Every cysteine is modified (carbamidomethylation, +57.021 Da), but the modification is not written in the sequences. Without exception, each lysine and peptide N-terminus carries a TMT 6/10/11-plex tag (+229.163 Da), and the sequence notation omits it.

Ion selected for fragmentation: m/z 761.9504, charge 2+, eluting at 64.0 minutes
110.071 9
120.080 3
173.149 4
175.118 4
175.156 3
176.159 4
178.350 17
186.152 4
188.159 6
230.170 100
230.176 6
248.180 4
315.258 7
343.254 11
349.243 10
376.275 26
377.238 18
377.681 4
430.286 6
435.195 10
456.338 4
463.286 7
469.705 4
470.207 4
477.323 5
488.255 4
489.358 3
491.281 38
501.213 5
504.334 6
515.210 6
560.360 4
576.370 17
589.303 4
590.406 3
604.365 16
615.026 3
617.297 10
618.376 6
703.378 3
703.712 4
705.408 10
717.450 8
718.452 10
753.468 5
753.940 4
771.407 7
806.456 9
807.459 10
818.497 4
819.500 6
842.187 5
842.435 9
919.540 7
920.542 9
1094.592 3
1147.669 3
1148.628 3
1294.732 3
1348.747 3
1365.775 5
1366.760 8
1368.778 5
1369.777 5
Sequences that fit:
1. FNILTSNQK	0.99
Modified residues: only the fixed ones; Monoisotopic mass: 1521.8921 Da; Bonds covered: 8 of 8
Assignments:
120.080: immonium F
230.170: intact tag
349.243: a1
376.275: y1
377.238: b1
463.286: a2
491.281: b2
504.334: y2
576.370: a3
604.365: b3
618.376: y3
705.408: y4
717.450: b4
806.456: y5
818.497: b5
919.540: y6

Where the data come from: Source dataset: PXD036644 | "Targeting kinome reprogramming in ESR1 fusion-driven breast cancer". The study covers Homo sapiens and Mus musculus. The sample: material: patient-derived xenograft tumor; clinical group: ER-positive breast cancer; fraction: 05. Proteolytic enzyme: trypsin. Which instrument and fragmentation? LTQ Orbitrap and HCD.